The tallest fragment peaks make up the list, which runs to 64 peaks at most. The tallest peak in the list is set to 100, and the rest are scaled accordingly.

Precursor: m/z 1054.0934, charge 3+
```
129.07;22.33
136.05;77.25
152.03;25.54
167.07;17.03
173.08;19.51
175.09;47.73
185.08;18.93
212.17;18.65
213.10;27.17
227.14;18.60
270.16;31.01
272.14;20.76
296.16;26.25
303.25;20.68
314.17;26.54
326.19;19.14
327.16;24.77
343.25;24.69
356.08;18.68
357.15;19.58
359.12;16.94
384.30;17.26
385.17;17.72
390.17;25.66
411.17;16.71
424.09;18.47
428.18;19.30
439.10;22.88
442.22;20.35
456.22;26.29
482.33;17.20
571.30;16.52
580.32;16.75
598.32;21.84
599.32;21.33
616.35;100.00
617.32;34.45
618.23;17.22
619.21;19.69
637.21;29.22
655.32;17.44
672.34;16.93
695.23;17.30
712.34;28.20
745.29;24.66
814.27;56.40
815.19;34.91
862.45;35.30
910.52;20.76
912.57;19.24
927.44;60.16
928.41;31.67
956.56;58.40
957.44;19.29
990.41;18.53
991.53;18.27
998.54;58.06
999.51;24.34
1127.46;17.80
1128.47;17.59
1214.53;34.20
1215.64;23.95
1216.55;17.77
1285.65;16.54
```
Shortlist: no peptide assigned
Neutral mass: 3159.258 Da

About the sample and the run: Sample organism: Mus musculus. The mass spectrometer was Orbitrap Fusion Lumos. The fragment scans are low resolution (about ±0.5 m/z).